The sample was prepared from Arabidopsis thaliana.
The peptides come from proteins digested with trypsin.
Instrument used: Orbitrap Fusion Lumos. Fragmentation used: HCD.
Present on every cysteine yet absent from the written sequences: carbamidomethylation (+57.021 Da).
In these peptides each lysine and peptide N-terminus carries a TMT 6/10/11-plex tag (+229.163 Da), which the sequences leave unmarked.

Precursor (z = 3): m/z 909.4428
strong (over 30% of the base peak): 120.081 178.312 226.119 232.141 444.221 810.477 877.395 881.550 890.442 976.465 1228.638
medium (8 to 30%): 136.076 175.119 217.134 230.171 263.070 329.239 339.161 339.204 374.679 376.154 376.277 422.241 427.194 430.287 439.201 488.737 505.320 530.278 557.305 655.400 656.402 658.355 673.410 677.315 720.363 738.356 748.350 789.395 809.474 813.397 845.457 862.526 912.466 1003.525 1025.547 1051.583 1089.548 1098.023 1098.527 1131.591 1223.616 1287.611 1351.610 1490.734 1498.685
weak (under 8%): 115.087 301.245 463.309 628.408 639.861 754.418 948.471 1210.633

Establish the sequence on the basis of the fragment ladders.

From precursor m/z 909.4428 and charge 3+, the neutral mass comes to 2725.307 Da.

The y-ion series, read from the C-terminus, with a start of 19.018 (water plus a proton):
y1 175.119: +156.101 = R
y2 232.141: +57.022 = G
y4 444.221: +212.080 = a gap (could be D + P, in either order)
y5 557.305: +113.084 = L/I
y6 658.355: +101.050 = T
y7 789.395: +131.040 = M
y8 890.442: +101.047 = T
y9 1003.525: +113.083 = L/I
y10 1131.591: +128.066 = Q
y11 1228.638: +97.047 = P
y13 1490.734: +262.096 = a gap (could be D + F, or M + M, in either order)
Going from the last y ion to the whole peptide (MH+): 1235.58 = a gap that this step does not resolve

The b-ion series, read from the N-terminus, with a start of 1.007 (one proton):
b 530.278: +529.271 = a gap (could be H + Y, or N + W, after taking off the terminal +229.16, in either order)
b 677.315: +147.037 = M(+15.99)
b 748.350: +71.035 = A
b 877.395: +129.045 = E
b 976.465: +99.070 = V
b 1089.548: +113.083 = L/I
b 1351.610: +262.062 = a gap (could be D + M(+15.99), or M + M, in either order)
b 1498.685: +147.075 = F

Across the two ladders, b 1089.548 to the complement of y 1490.734: 147.04 = M(+15.99)
Across the two ladders, b 1351.610 to the complement of y 1490.734: 115.02 = D

Reading, N- to C-terminus: [529.271 Da]M[Oxidation]AEVLM[Oxidation]DFPQLTMTL[212.080 Da]GR (unresolved stretches are given as masses). Mass does not tell L from I, so L stands for either.

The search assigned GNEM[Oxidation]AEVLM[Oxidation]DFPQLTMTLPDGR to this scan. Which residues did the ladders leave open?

529.271 Da is [TMT6plex]-GNE, whose residues add up to 529.270.
212.080 Da is PD, whose residues add up to 212.080.
Peptide mass: 2725.296 Da (calculated).

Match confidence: 0.99
Assignments:
* 175.119 = y1+
* 232.141 = y2+
* 444.221 = y4+
* 557.305 = y5+
* 658.355 = y6+
* 789.395 = y7+
* 890.442 = y8+
* 1003.525 = y9+
* 1131.591 = y10+
* 1228.638 = y11+
* 1490.734 = y13+
* 530.278 = b3+
* 677.315 = b4+
* 748.350 = b5+
* 877.395 = b6+
* 976.465 = b7+
* 1089.548 = b8+
* 1351.610 = b10+
* 1498.685 = b11+
* 427.194 = y4-NH3+
* 1210.633 = y11-H2O+
* 813.397 = b6-CH4SO+
* 912.466 = b7-CH4SO+
* 1025.547 = b8-CH4SO+
* 1287.611 = b10-CH4SO+
* 948.471 = a7+
* 226.119 = int. PQ
* 263.070 = int. M[Oxidation]D
* 339.204 = int. PQL
* 376.154 = int. LM[Oxidation]D
* 120.081 = imm F
* 230.171 = tag ion